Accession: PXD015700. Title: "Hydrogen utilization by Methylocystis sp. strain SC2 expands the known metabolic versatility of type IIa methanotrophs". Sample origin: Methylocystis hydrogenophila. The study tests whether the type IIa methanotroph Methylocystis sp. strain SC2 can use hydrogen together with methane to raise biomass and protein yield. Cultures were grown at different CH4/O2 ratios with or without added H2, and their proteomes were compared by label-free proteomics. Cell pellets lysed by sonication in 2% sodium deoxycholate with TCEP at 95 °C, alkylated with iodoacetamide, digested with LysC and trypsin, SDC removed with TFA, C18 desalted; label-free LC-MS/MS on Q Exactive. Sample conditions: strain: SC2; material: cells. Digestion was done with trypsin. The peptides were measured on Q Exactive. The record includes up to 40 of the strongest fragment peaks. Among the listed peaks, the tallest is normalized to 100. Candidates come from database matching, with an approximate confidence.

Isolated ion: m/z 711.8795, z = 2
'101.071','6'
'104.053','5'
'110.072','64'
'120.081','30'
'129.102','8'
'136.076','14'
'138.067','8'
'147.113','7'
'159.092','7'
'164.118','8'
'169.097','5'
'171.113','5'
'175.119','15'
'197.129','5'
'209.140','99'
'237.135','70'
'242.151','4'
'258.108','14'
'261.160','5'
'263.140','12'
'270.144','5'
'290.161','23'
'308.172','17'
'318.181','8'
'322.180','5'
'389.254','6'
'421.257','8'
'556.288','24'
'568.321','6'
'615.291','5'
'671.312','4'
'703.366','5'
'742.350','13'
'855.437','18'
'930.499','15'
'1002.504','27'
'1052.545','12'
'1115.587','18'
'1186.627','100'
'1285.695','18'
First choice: HVALFLADYFAR
Match confidence: 99%
Other contenders: none in contention
Modified residues: none; Molecular formula: C69H99N17O16; Theoretical neutral mass: 1421.7456 Da; Error: -0.8 ppm; Intensity explained: 80%
Annotated peaks:
| m/z | ion |
|---|---|
| 175.119 | y1 |
| 556.288 | y4 |
| 671.312 | y5 |
| 742.350 | y6 |
| 855.437 | y7 |
| 1002.504 | y8 |
| 1115.587 | y9 |
| 1186.627 | y10 |
| 1285.695 | y11 |
| 237.135 | b2 |
| 308.172 | b3 |
| 421.257 | b4 |
| 568.321 | b5 |
| 290.161 | b3-18 |
| 209.140 | a2 |
| 703.366 | p-17(2+) |
| 171.113 | int. VA |
| 261.160 | int. LF |
| 110.072 | imm. H |
| 120.081 | imm. F |
| 136.076 | imm. Y |